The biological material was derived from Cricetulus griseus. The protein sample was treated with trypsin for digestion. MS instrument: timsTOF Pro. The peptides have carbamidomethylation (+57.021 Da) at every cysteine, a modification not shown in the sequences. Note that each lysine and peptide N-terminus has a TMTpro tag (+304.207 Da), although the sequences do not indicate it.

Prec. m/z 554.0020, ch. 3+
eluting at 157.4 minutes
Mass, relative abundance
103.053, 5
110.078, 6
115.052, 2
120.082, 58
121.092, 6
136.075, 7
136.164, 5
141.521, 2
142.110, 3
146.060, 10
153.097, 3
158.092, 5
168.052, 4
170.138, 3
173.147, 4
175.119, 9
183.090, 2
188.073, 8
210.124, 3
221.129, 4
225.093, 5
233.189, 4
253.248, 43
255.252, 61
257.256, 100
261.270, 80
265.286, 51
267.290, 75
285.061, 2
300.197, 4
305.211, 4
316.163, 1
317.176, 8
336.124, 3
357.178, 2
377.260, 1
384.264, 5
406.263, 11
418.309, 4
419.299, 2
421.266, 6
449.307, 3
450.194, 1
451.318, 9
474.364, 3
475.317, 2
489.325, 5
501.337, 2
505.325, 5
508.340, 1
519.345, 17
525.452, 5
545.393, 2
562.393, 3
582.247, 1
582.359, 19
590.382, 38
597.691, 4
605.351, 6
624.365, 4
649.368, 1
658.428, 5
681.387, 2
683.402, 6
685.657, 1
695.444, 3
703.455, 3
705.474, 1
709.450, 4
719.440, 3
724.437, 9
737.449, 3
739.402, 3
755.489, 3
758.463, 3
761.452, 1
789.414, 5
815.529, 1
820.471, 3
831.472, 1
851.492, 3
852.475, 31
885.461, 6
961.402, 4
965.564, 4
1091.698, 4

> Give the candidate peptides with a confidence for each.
{"TLAFDLLMK": "confident, 99%"}

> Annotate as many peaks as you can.
120.08	immonium F
305.21	tag ion
406.26	b_1+
451.32	y_1+
501.34	b_2-H2O+
519.35	b_2+
562.39	a_3+
582.36	y_2+
590.38	b_3+
695.44	y_3+
709.45	a_4+
719.44	b_4-H2O+
737.45	b_4+
852.48	b_5+
965.56	b_6+

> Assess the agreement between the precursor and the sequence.
Taking 554.0048 as the calculated m/z, the error equals -5.1 ppm.

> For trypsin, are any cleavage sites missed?
Zero.

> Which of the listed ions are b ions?
b1, b2, b3, b4, b5 and b6.